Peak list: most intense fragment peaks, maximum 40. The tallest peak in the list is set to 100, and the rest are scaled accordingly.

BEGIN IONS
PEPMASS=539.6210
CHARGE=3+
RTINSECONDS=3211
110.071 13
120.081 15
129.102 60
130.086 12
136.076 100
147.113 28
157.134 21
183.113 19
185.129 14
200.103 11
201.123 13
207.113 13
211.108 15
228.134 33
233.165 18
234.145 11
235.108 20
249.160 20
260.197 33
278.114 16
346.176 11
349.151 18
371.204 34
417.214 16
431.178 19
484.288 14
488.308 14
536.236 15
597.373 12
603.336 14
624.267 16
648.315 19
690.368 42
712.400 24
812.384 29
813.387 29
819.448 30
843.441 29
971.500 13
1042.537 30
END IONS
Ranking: {"LNYAIAQMDLIHSK": "99%"}
Mods: none
Elemental formula: C72H117N19O21S
Monoisotopic mass: 1615.8392 Da
Error: +1.2 ppm
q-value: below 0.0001
From protein: Flagellar hook-length control protein-like C-terminal domain-containing protein (SMUL_0121, A0AA86AJJ1)
Protein positions: 236-249
Measured neutral mass: 1615.841 Da
Order taken from the database: L1-N2, Y3-I5
Ions assigned:
  110.071 imm(H)
  129.102 y1-18
  130.086 y1-17
  136.076 imm(Y)
  147.113 y1
  157.134 internal-AI-28
  185.129 internal-AI
  200.103 internal-AQ
  207.113 internal-YA-28
  211.108 b2-17
  228.134 b2
  234.145 y2
  235.108 internal-YA
  278.114 internal-NY
  349.151 internal-NYA
  371.204 y3
  484.288 y4
  597.373 y5
  712.400 y6
  843.441 y7
  971.500 y8
  1042.537 y9
Probably co-isolated: YLKEYDISDLDIK (3+), giving y2 260.197, y4 488.308, y5 603.336, y6 690.368, b6 812.384

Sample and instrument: Species in the dataset: Sulfurospirillum multivorans and Sulfurospirillum cavolei NBRC 109482. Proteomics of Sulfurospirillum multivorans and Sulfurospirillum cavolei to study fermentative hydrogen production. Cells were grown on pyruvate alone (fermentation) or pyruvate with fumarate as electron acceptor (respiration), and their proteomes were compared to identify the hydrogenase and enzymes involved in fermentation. Sample details: material: cells; extract: crude extract, short SDS gel cleanup. Proteolysis: trypsin. For these measurements the instrument was Orbitrap Fusion and fragmentation was done by HCD.